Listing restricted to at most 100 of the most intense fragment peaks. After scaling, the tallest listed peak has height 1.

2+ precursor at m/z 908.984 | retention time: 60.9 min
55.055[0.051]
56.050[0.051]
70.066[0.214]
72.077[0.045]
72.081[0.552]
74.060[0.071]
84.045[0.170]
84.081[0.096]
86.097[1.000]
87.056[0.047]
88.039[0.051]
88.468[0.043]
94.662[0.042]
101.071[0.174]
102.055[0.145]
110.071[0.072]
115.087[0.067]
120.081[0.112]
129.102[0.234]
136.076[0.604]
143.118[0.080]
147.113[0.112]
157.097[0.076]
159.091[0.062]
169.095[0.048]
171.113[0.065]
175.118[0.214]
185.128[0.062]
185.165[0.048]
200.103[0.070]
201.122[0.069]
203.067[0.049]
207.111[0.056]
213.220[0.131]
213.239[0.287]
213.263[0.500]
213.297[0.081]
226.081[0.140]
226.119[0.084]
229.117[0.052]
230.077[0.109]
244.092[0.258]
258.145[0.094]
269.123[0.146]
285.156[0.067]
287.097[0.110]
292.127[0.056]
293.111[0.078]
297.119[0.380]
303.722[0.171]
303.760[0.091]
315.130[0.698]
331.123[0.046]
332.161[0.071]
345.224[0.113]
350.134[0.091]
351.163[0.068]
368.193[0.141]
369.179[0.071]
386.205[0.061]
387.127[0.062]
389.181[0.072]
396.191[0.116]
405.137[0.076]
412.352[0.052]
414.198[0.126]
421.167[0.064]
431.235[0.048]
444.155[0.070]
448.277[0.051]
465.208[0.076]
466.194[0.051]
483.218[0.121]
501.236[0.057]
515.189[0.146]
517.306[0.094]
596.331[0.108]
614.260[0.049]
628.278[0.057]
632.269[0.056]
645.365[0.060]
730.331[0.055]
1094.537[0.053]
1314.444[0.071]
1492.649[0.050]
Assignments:
72.081 imm(V)
74.060 imm(T)
84.045 imm(E-18)
86.097 imm(L/I)
87.056 imm(N)
101.071 imm(Q)
102.055 a1
175.118 y1
226.081 b2-18
244.092 b2
258.145 internal-AVS
285.156 internal-NAV
297.119 b3-18
315.130 b3
332.161 internal-SML
345.224 y3
386.205 a4
389.181 internal-AVSM
396.191 b4-18
414.198 b4
483.218 b5-18
517.306 y5
614.260 b6-18
632.269 b6
645.365 y6
Peptide call: ENAVSMLVTGGLQTAAVR (99%)
Bonds covered: 8 of 17; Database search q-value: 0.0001; Observed mass: 1815.953 Da

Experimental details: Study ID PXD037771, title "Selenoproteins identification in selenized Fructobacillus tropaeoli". The sample analysed here came from Fructobacillus tropaeoli. Recorded for this sample: strain: CRL 2034; material: cell-free extract; medium: MRSf; time: 24 h growth; extract: size-exclusion chromatography selenium peak fraction, trypsin digest. The protease used was trypsin. Setup: Q Exactive HF, HCD.